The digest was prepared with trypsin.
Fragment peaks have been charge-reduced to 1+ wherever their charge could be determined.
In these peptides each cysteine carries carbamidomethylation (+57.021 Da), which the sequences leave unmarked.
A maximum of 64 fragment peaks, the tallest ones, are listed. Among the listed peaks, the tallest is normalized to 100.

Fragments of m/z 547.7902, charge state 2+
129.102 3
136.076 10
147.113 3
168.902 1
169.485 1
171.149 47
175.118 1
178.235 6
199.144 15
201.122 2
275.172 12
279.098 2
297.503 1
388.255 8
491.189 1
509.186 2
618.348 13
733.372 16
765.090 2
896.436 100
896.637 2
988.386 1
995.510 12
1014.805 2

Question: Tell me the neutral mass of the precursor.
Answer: The neutral mass is 1093.566 Da, from (m/z − 1.00728) × 2.

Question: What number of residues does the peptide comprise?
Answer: The peptide has 10 residues.

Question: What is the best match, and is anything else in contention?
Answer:
1) VVYDTEIGAK	99%

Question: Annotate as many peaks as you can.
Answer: 147.113 is y1, 275.172 is y3, 388.255 is y4, 618.348 is y6, 733.372 is y7, 896.436 is y8, 995.510 is y9, 199.144 is b2, 129.102 is y1-H2O, 201.122 is y2-NH3, 171.149 is a2, 279.098 is internal-YD, 509.186 is internal-YDTE, 136.076 is Imm-Y

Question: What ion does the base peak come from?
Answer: Ion: y8. m/z: 896.436. Corresponds to the last 8 residues (YDTEIGAK), charge 1+.